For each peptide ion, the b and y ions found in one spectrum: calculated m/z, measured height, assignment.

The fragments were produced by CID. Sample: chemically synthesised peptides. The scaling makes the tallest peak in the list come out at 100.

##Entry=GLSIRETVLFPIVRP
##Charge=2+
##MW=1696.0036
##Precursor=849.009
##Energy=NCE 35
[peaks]
258.145   1 b3
272.172   2 y2
371.229   2 b4
371.240   2 y3
379.214   1 b7 2+
421.268   1 y7 2+
484.324   5 y4
485.290   2 b9 2+
521.326   1 y9 2+
527.330   10 b5
558.824   1 b10 2+
581.377   27 y5
607.351   7 b11 2+
656.373   7 b6
663.893   5 b12 2+
663.898   5 y11 2+
713.427   3 b13 2+
720.440   9 y12 2+
728.445   28 y6
757.420   4 b7
763.956   4 y13 2+
791.477   100 b14 2+
820.498   2 y14 2+
841.529   15 y7
856.489   5 b8
940.598   16 y8
969.573   23 b9
1041.646   30 y9
1116.641   56 b10
1170.688   32 y10
1213.694   2 b11
1326.778   16 b12
1326.789   16 y11
1425.846   12 b13
1439.873   1 y12
1581.948   1 b14
END

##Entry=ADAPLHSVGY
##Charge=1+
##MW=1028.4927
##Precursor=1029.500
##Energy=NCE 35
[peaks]
338.171   1 y3
355.161   1 b4
425.203   1 y4
468.245   1 b5
562.262   20 y5
605.304   33 b6
675.346   3 y6
692.336   27 b7
772.399   28 y7
791.405   54 b8
843.436   100 y8
848.426   33 b9
958.463   1 y9
END

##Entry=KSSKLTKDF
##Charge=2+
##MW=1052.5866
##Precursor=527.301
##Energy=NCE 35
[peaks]
166.086   5 y1
216.134   6 b2
272.676   1 b5 2+
281.113   16 y2
303.166   2 b3
312.174   4 y5 2+
323.200   1 b6 2+
387.248   37 b7 2+
409.208   14 y3
419.737   1 y7 2+
431.261   12 b4
444.761   100 b8 2+
463.253   29 y8 2+
510.256   46 y4
544.345   6 b5
623.340   16 y5
645.393   20 b6
751.435   6 y6
773.488   31 b7
838.467   23 y7
888.515   5 b8
925.499   66 y8
END

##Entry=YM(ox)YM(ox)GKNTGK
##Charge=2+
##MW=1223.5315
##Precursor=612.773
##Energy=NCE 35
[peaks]
204.134   4 y2
305.182   9 y3
311.106   48 b2
376.192   2 y7 2+
419.225   14 y4
457.724   21 y8 2+
460.686   2 b7 2+
474.169   15 b3
511.210   1 b8 2+
531.241   44 y9 2+
539.720   9 b9 2+
547.320   8 y5
604.341   88 y6
621.205   4 b4
678.226   2 b5
751.377   20 y7
806.321   7 b6
914.440   100 y8
920.364   6 b7
1021.412   9 b8
1061.475   1 y9
1078.433   9 b9
END

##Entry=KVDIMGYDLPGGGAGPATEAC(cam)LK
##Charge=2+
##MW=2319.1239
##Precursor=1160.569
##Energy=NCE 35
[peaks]
343.198   2 b3
420.228   2 y3
456.282   2 b4
491.265   6 y4
566.277   1 y12 2+
587.322   3 b5
595.300   1 b11 2+
620.307   4 y5
643.314   1 y14 2+
644.344   4 b6
652.321   1 b13 2+
716.350   1 b15 2+
721.355   3 y6
757.369   1 y16 2+
764.877   1 b16 2+
792.392   2 y7
807.407   10 b7
889.445   7 y8
915.441   4 b19 2+
922.434   29 b8
932.932   2 y19 2+
946.466   13 y9
989.474   4 y20 2+
1017.503   11 y10
1030.974   3 b21 2+
1035.518   47 b9
1046.988   4 y21 2+
1074.525   9 y11
1087.516   6 b22 2+
1096.522   100 y22 2+
1132.571   59 b10
1188.568   8 y13
1189.592   4 b11
1246.614   3 b12
1285.620   86 y14
1303.635   2 b13
1374.672   6 b14
1398.705   31 y15
1431.694   3 b15
1513.732   13 y16
1599.784   3 b17
1676.795   3 y17
1700.831   2 b18
1733.816   6 y18
1829.874   2 b19
1864.857   6 y19
1977.941   3 y20
END

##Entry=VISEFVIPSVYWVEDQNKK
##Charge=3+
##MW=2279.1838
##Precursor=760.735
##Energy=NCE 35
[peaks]
213.160   1 b2
259.158   1 y4 2+
275.208   1 y2
300.192   3 b3
381.193   1 y6 2+
389.251   1 y3
429.234   6 b4
517.309   4 y4
523.767   1 y8 2+
576.303   15 b5
605.299   1 y9 2+
632.336   1 y5
675.371   13 b6
698.349   2 y11 2+
746.875   24 y12 2+
761.379   1 y6
788.455   6 b7
803.417   67 y13 2+
852.951   90 y14 2+
860.447   1 y7
885.508   1 b8
926.486   100 y15 2+
991.007   27 y16 2+
1046.526   2 y8
1067.546   1 b18 2+
1071.609   1 b10
1091.065   10 y18 2+
1209.590   1 y9
1234.672   1 b11
1308.658   1 y10
1395.690   1 y11
1420.751   1 b12
1492.743   3 y12
1519.820   1 b13
1605.827   1 y13
1648.862   1 b14
1763.889   1 b15
END

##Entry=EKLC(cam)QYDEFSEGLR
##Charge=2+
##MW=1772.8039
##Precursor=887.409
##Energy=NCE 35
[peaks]
258.145   2 b2
288.203   1 y2
345.224   29 y3
371.229   22 b3
419.209   2 y7 2+
469.208   2 b7 2+
474.267   13 y4
531.260   11 b4
558.254   1 y9 2+
561.299   47 y5
607.263   2 b9 2+
622.283   1 y10 2+
659.318   6 b5
702.298   10 y11 2+
708.367   62 y6
715.301   8 b11 2+
758.840   19 y12 2+
800.353   4 b13 2+
822.888   53 y13 2+
837.410   100 y7
937.408   36 b7
952.437   87 y8
1066.451   16 b8
1115.500   92 y9
1213.519   11 b9
1243.559   52 y10
1300.551   5 b10
1403.590   61 y11
1429.594   12 b11
1486.615   1 b12
1516.674   57 y12
1599.700   7 b13
1644.769   1 y13
END

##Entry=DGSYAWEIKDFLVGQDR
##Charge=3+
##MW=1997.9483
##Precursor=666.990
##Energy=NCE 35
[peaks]
209.606   1 y3 2+
238.117   1 y4 2+
260.088   1 b3
287.651   6 y5 2+
290.146   3 y2
344.193   2 y6 2+
417.727   1 y7 2+
418.204   11 y3
423.151   1 b4
475.226   100 y4
475.241   100 y8 2+
494.188   6 b5
525.748   1 b9 2+
539.288   6 y9 2+
574.294   76 y5
583.262   4 b10 2+
595.830   6 y10 2+
656.796   17 b11 2+
680.267   6 b6
687.378   13 y6
713.338   56 b12 2+
753.391   24 y12 2+
762.872   56 b13 2+
788.910   14 y13 2+
791.383   12 b14 2+
809.310   5 b7
834.447   2 y7
855.412   6 b15 2+
870.441   8 y14 2+
912.926   2 b16 2+
913.957   7 y15 2+
922.394   15 b8
942.468   1 y16 2+
949.474   3 y8
1050.489   2 b9
1077.569   1 y9
1165.516   2 b10
1190.653   1 y10
1312.584   6 b11
1425.668   3 b12
1524.737   1 b13
1581.758   1 b14
END